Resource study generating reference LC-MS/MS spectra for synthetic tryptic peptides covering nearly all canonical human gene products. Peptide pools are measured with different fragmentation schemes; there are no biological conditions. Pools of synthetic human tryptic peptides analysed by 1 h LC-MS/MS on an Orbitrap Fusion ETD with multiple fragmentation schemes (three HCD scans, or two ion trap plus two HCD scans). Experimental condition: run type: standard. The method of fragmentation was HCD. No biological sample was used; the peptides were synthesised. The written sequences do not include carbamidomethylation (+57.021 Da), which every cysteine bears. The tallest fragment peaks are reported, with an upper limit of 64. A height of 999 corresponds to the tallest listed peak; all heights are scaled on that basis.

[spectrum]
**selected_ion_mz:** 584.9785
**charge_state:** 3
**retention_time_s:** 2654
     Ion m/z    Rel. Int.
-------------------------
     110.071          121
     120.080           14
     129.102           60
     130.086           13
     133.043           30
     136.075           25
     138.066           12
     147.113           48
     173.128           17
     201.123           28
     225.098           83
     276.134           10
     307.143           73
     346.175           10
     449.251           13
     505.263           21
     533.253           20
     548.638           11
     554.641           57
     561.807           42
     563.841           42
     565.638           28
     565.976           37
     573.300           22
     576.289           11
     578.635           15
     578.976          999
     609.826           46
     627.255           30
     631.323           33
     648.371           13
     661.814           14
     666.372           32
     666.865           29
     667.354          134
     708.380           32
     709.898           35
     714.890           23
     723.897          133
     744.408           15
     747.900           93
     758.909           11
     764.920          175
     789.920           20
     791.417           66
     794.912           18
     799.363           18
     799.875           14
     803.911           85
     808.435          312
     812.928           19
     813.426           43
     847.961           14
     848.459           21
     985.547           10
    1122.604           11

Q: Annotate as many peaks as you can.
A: y1 +K 147.113, y2 +C 307.143, y5 +PNI 631.323, y6 +I 744.408, y9++ +LLR 563.841, y11++ +CE 708.380, y12++ +L 764.920, y13++ +S 808.435, b2 +HS 225.098, b5 +LCE 627.255, b8++ +LLR 505.263, b9 +I 1122.604, b9++ 561.807, b11++ +PN 667.354, b12++ +I 723.897, b13++ +C 803.911, y1-H2O 129.102, y1-NH3 130.086, b12-H2O++ 714.890, b13-H2O++ 794.912, parent-H2O+++ 578.976, int(SL-CO) 173.128, int(SL) 201.123, Imm-H 110.071, Imm-C(cam) 133.043

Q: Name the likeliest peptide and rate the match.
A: HSLCELLRIPNICK (99%)